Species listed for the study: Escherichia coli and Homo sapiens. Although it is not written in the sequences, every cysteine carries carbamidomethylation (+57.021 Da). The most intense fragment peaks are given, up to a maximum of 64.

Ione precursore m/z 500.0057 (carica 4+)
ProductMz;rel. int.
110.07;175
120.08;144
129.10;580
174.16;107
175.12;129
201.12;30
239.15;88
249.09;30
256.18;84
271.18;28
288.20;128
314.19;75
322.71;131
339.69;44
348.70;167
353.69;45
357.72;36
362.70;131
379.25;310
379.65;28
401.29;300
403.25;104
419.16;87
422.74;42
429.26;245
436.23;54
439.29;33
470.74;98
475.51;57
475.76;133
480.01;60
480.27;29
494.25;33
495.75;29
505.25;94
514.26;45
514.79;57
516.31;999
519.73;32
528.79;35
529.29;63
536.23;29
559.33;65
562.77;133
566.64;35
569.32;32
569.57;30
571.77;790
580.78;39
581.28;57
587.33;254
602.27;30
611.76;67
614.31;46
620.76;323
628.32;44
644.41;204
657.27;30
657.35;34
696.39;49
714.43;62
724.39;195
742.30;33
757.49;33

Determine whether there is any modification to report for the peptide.
Modified: yes (phosphorylation on S8).

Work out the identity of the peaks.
[(175.12, "y1"), (288.20, "y2"), (401.29, "y3"), (516.31, "y4"), (644.41, "y5"), (322.71, "y5^2+"), (757.49, "y6"), (379.25, "y6^2+"), (581.28, "y14^3+"), (256.18, "b2"), (403.25, "b3"), (587.33, "b5"), (724.39, "b6"), (362.70, "b6^2+"), (436.23, "b7^2+"), (519.73, "b8^2+"), (620.76, "b10^2+"), (271.18, "y2-17"), (314.19, "y5-17^2+"), (514.79, "y9-98^2+"), (239.15, "b2-17"), (120.08, "b2-17^2+"), (569.32, "b5-18"), (353.69, "b6-18^2+"), (470.74, "b8-98^2+"), (514.26, "b9-98^2+"), (571.77, "b10-98^2+"), (611.76, "b10-18^2+"), (628.32, "b11-98^2+"), (559.33, "a5"), (696.39, "a6"), (475.51, "prec-98^4+"), (495.75, "prec-17^4+"), (110.07, "imm(H)")]

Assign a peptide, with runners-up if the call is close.
VRFPSHFS(+79.97)SDLKDLLR
Chance of being right: 90%
Alternatives: VRFPSHFSS(+79.97)DLKDLLR [5%]
The fragments leave the site open.

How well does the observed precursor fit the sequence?
The computed m/z is 500.0056; the error is therefore +0.3 ppm.

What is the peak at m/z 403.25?
m/z 403.25 is due to b3, that is, the first 3 residues (VRF), charge 1+.